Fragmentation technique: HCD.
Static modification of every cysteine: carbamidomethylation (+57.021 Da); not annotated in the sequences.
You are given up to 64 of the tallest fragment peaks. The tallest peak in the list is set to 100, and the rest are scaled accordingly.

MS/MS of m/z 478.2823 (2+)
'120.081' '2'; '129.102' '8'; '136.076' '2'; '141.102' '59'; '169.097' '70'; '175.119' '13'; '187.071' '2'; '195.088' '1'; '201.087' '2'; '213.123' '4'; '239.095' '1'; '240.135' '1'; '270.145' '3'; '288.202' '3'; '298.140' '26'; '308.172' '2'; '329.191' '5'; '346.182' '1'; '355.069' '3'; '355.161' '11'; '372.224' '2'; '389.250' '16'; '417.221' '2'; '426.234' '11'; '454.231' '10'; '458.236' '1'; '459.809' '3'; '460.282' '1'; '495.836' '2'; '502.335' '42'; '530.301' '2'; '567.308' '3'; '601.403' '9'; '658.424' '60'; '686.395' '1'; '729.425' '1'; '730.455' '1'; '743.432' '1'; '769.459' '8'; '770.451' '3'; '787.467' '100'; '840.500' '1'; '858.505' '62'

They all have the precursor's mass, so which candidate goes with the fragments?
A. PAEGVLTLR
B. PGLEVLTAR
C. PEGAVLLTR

The answer is A.

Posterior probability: 99%
Peak annotations: {"a2": 141.10, "b2": 169.10, "y1": 175.12, "int EG": 187.07, "int AE": 201.09, "a3": 270.15, "y2": 288.20, "b3": 298.14, "b4": 355.16, "y3-NH3": 372.22, "y3": 389.25, "a5": 426.23, "b5": 454.23, "y4": 502.34, "b6": 567.31, "y5": 601.40, "y6": 658.42, "y7-H2O": 769.46, "y7": 787.47, "y8-H2O": 840.50, "y8": 858.51}